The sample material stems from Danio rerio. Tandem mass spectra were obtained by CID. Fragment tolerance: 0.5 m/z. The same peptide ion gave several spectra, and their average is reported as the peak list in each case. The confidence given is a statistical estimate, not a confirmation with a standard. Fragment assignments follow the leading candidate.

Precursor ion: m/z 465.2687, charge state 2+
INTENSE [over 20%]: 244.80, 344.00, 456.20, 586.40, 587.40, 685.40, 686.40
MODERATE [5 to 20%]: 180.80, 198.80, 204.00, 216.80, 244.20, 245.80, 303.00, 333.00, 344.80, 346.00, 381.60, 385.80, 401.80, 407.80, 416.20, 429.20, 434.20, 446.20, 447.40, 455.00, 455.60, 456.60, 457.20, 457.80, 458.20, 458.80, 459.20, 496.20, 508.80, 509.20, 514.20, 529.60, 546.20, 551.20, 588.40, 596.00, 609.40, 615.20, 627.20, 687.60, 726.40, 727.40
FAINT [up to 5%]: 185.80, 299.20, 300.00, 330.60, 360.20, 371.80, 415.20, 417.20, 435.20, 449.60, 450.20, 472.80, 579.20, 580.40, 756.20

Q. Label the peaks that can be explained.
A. 204.00 (y2+) | 303.00 (y3+) | 416.20 (y4+) | 586.40 (y6+) | 685.40 (y7+) | 244.80 (b2+) | 344.00 (b3+) | 514.20 (b5+) | 627.20 (b6+) | 726.40 (b7+) | 496.20 (b5-H2O+) | 456.20 (precursor-H2O++) | 417.20 (y4+ 13C) | 587.40 (y6+ 13C) | 686.40 (y7+ 13C) | 727.40 (b7+ 13C)

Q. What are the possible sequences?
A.
1. DEVGLLVGK	0.99

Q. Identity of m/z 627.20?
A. m/z 627.20 is b6+: the first 6 residues (DEVGLL), charge 1+.

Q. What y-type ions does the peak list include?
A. y2, y3, y4, y6 and y7.

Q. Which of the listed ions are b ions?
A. b2, b3, b5, b6 and b7.